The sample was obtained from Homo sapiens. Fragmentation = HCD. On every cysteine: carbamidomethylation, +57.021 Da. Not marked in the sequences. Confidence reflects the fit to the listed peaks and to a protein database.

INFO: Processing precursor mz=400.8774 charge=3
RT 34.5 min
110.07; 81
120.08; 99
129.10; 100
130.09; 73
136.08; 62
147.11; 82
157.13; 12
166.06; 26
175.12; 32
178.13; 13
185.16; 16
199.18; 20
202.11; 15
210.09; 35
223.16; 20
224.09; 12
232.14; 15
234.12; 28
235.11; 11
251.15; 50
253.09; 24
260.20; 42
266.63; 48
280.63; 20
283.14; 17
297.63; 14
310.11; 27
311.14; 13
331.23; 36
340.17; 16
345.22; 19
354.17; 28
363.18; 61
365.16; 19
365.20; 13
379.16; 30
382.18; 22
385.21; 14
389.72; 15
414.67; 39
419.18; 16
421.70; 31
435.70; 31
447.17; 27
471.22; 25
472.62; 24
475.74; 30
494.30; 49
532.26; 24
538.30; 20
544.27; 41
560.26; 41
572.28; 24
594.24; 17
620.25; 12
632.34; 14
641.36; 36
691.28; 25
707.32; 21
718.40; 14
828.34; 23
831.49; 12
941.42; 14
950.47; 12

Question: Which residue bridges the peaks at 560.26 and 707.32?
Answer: It works out to 147.06, which fits phenylalanine (F) (residue mass 147.07).

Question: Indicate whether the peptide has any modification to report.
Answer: No modifications to list.

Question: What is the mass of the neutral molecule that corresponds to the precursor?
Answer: 1199.610 Da, found by subtracting 1.00728 from the m/z and multiplying the difference by 3.

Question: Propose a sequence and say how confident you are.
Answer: LHDGHFYALK - 99%

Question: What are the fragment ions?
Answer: [(147.11, "y1 +K"), (260.20, "y2 +L"), (331.23, "y3 +A"), (494.30, "y4 +Y"), (641.36, "y5 +F"), (389.72, "y6++ +H"), (950.47, "y8 +DG"), (475.74, "y8++"), (544.27, "y9++ +H"), (363.18, "y9+++"), (251.15, "b2 +LH"), (560.26, "b5 +DGH"), (280.63, "b5++"), (707.32, "b6 +F"), (354.17, "b6++"), (435.70, "b7++ +Y"), (941.42, "b8 +A"), (471.22, "b8++"), (129.10, "y1-H2O"), (130.09, "y1-NH3"), (223.16, "a2"), (532.26, "a5"), (235.11, "int YA"), (253.09, "int HD"), (310.11, "int HDG"), (382.18, "int FYA"), (447.17, "int HDGH"), (110.07, "imm. H"), (120.08, "imm. F"), (136.08, "imm. Y")]